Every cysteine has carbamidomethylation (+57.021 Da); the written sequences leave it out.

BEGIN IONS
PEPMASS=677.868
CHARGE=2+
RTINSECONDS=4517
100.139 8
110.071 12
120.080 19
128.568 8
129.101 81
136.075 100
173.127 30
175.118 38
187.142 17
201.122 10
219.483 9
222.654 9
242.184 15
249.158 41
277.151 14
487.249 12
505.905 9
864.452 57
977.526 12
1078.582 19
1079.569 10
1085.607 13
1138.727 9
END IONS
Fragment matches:
y1	175.118
y8	864.452
y9	977.526
y10	1078.582
b2	277.151
a2	249.158
int. TV-CO	173.127
int. TV	201.122
immonium F	120.080
immonium Y	136.075
Top candidate: LYTLADTVGFVR
Estimated confidence: 90%
Elemental formula: C63H99N15O18 | Explained intensity: 62% | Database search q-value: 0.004 | From protein: GTPase HflX (hflX, O69972) | Position in protein: 323-334 | Observed mass: 1353.721 Da | Order not fixed by the main ion series: L1-Y2, A5-V11

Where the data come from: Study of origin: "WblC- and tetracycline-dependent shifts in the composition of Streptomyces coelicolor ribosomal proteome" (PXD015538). Sample species: Streptomyces coelicolor A3(2). The sample: strain: A3(2); material: 70S ribosome fraction; genotype: wild type; treatment: untreated. Protease for the digest: trypsin. Mass spectrometer Q Exactive, fragmentation HCD.